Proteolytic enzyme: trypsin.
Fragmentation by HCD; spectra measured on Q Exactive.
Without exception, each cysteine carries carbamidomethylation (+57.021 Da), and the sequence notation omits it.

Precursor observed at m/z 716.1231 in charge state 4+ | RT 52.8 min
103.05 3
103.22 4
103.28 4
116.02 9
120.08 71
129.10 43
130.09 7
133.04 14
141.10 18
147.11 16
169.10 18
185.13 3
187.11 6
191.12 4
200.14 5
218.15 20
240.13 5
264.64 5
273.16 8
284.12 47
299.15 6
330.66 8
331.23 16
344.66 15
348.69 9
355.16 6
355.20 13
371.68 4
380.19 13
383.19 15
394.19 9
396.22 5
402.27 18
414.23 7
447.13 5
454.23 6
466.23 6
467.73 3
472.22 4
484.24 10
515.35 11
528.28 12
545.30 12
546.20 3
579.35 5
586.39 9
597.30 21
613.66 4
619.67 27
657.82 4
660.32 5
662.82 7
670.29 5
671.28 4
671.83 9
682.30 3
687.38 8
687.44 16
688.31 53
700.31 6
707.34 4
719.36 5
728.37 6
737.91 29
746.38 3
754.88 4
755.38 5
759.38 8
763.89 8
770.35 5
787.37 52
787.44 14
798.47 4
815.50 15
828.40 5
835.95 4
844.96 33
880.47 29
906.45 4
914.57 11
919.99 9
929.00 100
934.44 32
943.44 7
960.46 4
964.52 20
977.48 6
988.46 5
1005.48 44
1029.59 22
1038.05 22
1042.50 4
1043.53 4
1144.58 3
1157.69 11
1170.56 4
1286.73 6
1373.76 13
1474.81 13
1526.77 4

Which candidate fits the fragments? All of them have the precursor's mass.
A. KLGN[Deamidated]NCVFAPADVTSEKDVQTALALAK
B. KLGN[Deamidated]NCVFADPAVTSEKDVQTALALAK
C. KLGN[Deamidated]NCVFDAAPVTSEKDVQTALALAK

KLGN[Deamidated]NCVFAPADVTSEKDVQTALALAK, candidate A.

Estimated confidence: highly likely
Competing matches: KLGNN[Deamidated]CVFAPADVTSEKDVQTALALAK (less likely)
Ion assignments, taking the likeliest candidate: 929.00 (y18++), 120.08 (immonium F), 688.31 (b6), 787.37 (b7), 284.12 (internal-PAD), 1005.48 (b9), 129.10 (y1-H2O), 844.96 (y16++), 934.44 (b8), 737.91 (y14++), 880.47 (y17++), 619.67 (y18+++), 1038.05 (y20++), 1029.59 (y10), 964.52 (y19++), 218.15 (y2), 141.10 (b3-H2O++), 169.10 (internal-AP), 402.27 (y4), 687.44 (y7), 331.23 (y3), 147.11 (y1), 383.19 (internal-PADV), 815.50 (y8), 344.66 (b6++), 787.44 (y15++), 133.04 (immonium C(cam)), 1373.76 (y13), 1474.81 (y14), 528.28 (b5), 1157.69 (y11), 515.35 (y5), 914.57 (y9), 484.24 (internal-PADVT), 394.19 (b7++), 586.39 (y6), 919.99 (y18-H2O++), 687.38 (y13++), 759.38 (a7), 414.23 (b4), 130.09 (y1-NH3), 977.48 (a9), 1286.73 (y12), 355.16 (internal-APAD), 396.22 (b4-H2O), 447.13 (internal-GN[Deamidated]NC), 770.35 (b7-NH3), 200.14 (y2-H2O), 264.64 (b5++), 240.13 (internal-APA), 579.35 (y11++), 670.29 (b6-H2O), 671.28 (b6-NH3), 798.47 (y8-NH3), 835.95 (y16-H2O++), 906.45 (a8), 185.13 (internal-AL), 467.73 (b8++)